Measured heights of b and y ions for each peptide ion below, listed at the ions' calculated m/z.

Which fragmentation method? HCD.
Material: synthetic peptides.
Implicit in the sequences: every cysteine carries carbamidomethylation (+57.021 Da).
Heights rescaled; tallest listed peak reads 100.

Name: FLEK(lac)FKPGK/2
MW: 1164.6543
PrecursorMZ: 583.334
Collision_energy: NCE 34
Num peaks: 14
147.113 22 y1
204.134 14 y2
261.160 44 b2
301.187 96 y3
388.737 6 y6^2
390.202 5 b3
429.282 25 y4
453.258 14 y7^2
509.800 23 y8^2
576.350 31 y5
590.318 10 b4
776.466 43 y6
905.509 100 y7
1018.593 17 y8

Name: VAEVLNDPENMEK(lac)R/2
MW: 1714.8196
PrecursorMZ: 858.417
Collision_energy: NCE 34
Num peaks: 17
171.113 25 b2
175.119 10 y1
300.155 49 b3
375.235 9 y2
399.224 10 b4
488.232 3 y7^2
504.278 4 y3
512.308 2 b5
635.318 3 y4
749.361 10 y5
878.404 2 y6
975.456 100 y7
1090.483 15 y8
1204.526 28 y9
1317.610 19 y10
1416.679 5 y11
1545.721 1 y12

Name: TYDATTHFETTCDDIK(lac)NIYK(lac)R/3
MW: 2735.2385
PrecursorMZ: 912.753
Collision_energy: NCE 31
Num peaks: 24
175.119 52 y1
265.118 20 b2
375.235 28 y2
380.145 16 b3
451.182 3 b4
483.274 14 y6^2
533.727 1 b9^2
538.298 73 y3
539.816 2 y7^2
634.775 1 b11^2
651.382 25 y4
734.859 1 y10^2
765.425 100 y5
785.383 1 y11^2
790.337 5 b7
937.405 10 b8
965.541 78 y6
1066.448 18 b9
1078.625 8 y7
1099.981 1 b18^2
1167.495 8 b10
1193.652 8 y8
1268.543 4 b11
1308.679 8 y9

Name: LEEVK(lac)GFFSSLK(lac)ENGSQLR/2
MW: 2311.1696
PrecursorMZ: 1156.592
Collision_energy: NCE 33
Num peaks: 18
175.119 21 y1
243.134 42 b2
288.203 5 y2
372.177 52 b3
416.262 8 y3
471.245 19 b4
560.315 25 y5
674.358 27 y6
803.401 37 y7
875.451 6 b7
1003.517 43 y8
1116.601 26 y9
1203.633 42 y10
1290.665 72 y11
1437.733 82 y12
1584.802 26 y13
1641.823 100 y14
1841.939 28 y15

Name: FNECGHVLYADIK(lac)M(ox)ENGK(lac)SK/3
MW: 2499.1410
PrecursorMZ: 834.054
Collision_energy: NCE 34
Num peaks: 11
147.113 58 y1
234.145 58 y2
262.119 28 b2
434.261 19 y3
491.282 40 y4
541.263 27 y8^2
605.325 57 y5
734.368 70 y6
881.403 100 y7
1081.519 60 y8
1194.604 9 y9

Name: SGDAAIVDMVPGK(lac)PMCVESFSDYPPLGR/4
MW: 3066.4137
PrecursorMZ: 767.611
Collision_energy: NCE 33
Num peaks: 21
145.061 13 b2
175.119 12 y1
221.642 3 y4^2
232.140 4 y2
260.088 43 b3
270.169 41 y5^2
331.125 16 b4
345.224 3 y3
351.700 3 y6^2
402.162 35 b5
442.277 48 y4
515.246 15 b6
539.330 100 y5
614.314 4 b7
702.393 39 y6
729.341 3 b8
817.420 14 y7
904.452 26 y8
1051.521 10 y9
1138.553 12 y10
1267.595 16 y11

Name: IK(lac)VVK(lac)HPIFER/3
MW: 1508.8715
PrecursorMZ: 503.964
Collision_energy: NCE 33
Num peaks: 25
175.119 14 y1
226.119 1 y3^2
304.162 2 y2
314.207 19 b2
331.187 12 y5^2
399.716 14 y6^2
413.276 8 b3
425.263 1 b6^2
451.230 16 y3
473.790 1 b7^2
499.775 14 y7^2
512.344 3 b4
530.332 1 b8^2
549.309 12 y8^2
564.314 11 y4
598.843 23 y9^2
661.367 100 y5
698.901 19 y10^2
712.460 2 b5
798.426 41 y6
849.519 1 b6
946.572 1 b7
998.542 21 y7
1097.610 14 y8
1196.679 2 y9

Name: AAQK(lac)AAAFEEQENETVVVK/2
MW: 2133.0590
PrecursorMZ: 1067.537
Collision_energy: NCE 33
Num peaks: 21
143.081 19 b2
147.113 30 y1
246.181 35 y2
271.140 57 b3
345.250 46 y3
444.318 19 y4
471.256 93 b4
542.293 49 b5
545.366 31 y5
613.330 51 b6
684.367 40 b7
788.451 25 y7
917.494 26 y8
996.500 13 y17^2
1045.552 26 y9
1174.595 26 y10
1303.638 45 y11
1450.706 100 y12
1521.743 74 y13
1592.780 77 y14
1663.817 55 y15

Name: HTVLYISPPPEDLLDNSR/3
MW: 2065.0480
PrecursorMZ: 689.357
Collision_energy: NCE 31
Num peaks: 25
175.119 100 y1
239.114 21 b2
262.151 20 y2
338.182 21 b3
376.194 32 y3
451.266 27 b4
491.221 5 y4
529.759 13 y9^2
553.306 33 b10^2
578.286 83 y10^2
604.305 22 y5
614.330 30 b5
626.812 92 y11^2
670.328 3 y12^2
717.389 21 y6
727.414 15 b6
808.402 65 y14^2
814.446 24 b7
832.416 30 y7
911.499 1 b8
961.458 6 y8
1058.511 53 y9
1155.564 23 y10
1252.617 8 y11
1349.674 1 b12

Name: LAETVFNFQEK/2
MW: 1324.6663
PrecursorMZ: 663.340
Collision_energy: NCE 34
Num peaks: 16
147.113 17 y1
185.128 70 b2
276.155 10 y2
314.171 15 b3
404.214 18 y3
406.701 1 y6^2
415.219 9 b4
456.235 1 y7^2
551.282 35 y4
665.325 41 y5
812.394 100 y6
911.462 42 y7
1012.510 39 y8
1141.552 31 y9
1179.568 4 b10
1212.589 20 y10

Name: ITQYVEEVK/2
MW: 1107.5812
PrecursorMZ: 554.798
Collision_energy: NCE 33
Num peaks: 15
147.113 34 y1
215.139 32 b2
246.181 32 y2
302.171 6 y5^2
343.198 14 b3
375.224 16 y3
447.732 4 y7^2
498.256 5 y8^2
504.266 42 y4
506.261 3 b4
603.335 44 y5
766.398 100 y6
863.415 6 b7
894.457 61 y7
995.504 62 y8

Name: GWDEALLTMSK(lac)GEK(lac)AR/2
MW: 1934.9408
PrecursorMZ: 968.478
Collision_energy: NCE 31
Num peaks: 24
175.119 35 y1
244.108 27 b2
246.156 10 y2
359.135 28 b3
446.272 20 y3
488.178 6 b4
559.215 19 b5
575.315 6 y4
632.336 36 y5
672.299 17 b6
689.374 1 y11^2
785.383 12 b7
789.414 2 y13^2
832.452 24 y6
845.903 1 b14^2
919.484 49 y7
1050.525 47 y8
1151.573 100 y9
1264.657 64 y10
1377.741 20 y11
1448.778 11 y12
1577.820 2 y13
1692.847 3 y14
1761.836 1 b15